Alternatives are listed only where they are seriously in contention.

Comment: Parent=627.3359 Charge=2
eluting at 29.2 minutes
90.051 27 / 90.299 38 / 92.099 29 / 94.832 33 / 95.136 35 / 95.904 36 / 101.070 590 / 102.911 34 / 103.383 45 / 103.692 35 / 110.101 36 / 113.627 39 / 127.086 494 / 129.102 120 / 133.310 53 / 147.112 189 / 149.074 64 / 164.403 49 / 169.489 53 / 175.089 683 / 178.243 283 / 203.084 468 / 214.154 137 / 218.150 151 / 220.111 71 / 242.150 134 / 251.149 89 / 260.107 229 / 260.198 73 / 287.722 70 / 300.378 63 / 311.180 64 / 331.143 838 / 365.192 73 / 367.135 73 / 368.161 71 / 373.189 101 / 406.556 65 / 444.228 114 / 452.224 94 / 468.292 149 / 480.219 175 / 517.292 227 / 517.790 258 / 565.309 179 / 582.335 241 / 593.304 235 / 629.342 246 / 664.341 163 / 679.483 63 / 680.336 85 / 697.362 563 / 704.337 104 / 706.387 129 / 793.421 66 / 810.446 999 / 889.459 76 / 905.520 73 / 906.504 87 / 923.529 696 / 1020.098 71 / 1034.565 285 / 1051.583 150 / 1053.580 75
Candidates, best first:
  AMQIIDNHLAK: 99%
Mods: none
Calculated monoisotopic mass: 1252.6598 Da
Precursor mass error: -2.0 ppm
Bond coverage: 8 of 10
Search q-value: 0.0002
Residues whose order the peaks leave open: A1-M2, H8-L9
Peak assignments:
90.051 27 (unassigned) / 90.299 38 (unassigned) / 92.099 29 (unassigned) / 94.832 33 (unassigned) / 95.136 35 (unassigned) / 95.904 36 (unassigned) / 101.070 590 (Q immonium) / 102.911 34 (unassigned) / 103.383 45 (unassigned) / 103.692 35 (unassigned) / 110.101 36 (unassigned) / 113.627 39 (unassigned) / 127.086 494 (unassigned) / 129.102 120 (y1-H2O) / 133.310 53 (unassigned) / 147.112 189 (y1) / 149.074 64 (unassigned) / 164.403 49 (unassigned) / 169.489 53 (unassigned) / 175.089 683 (a2) / 178.243 283 (unassigned) / 203.084 468 (b2) / 214.154 137 (internal QI-CO) / 218.150 151 (y2) / 220.111 71 (unassigned) / 242.150 134 (internal QI) / 251.149 89 (internal HL) / 260.107 229 (internal MQ) / 260.198 73 (unassigned) / 287.722 70 (unassigned) / 300.378 63 (unassigned) / 311.180 64 (unassigned) / 331.143 838 (b3) / 365.192 73 (internal NHL) / 367.135 73 (internal DNH) / 368.161 71 (unassigned) / 373.189 101 (internal MQI) / 406.556 65 (unassigned) / 444.228 114 (b4) / 452.224 94 (unassigned) / 468.292 149 (y4) / 480.219 175 (internal IDNH) / 517.292 227 (y9-H2O 2+) / 517.790 258 (y9-NH3 2+) / 565.309 179 (y5-NH3) / 582.335 241 (y5) / 593.304 235 (unassigned) / 629.342 246 (unassigned) / 664.341 163 (unassigned) / 679.483 63 (unassigned) / 680.336 85 (y6-NH3) / 697.362 563 (y6) / 704.337 104 (unassigned) / 706.387 129 (unassigned) / 793.421 66 (y7-NH3) / 810.446 999 (y7) / 889.459 76 (unassigned) / 905.520 73 (y8-H2O) / 906.504 87 (y8-NH3) / 923.529 696 (y8) / 1020.098 71 (unassigned) / 1034.565 285 (y9-NH3) / 1051.583 150 (y9) / 1053.580 75 (unassigned)

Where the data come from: The sample was obtained from Prevotella intermedia ATCC 25611 = DSM 20706. Experimental condition: strain: ATCC 25611; medium: brain-heart infusion and tryptic soy broth with hemin, vitamin K and cysteine; time: 24 h growth. Protease: trypsin. Data were collected with HCD fragmentation on Orbitrap Fusion Lumos.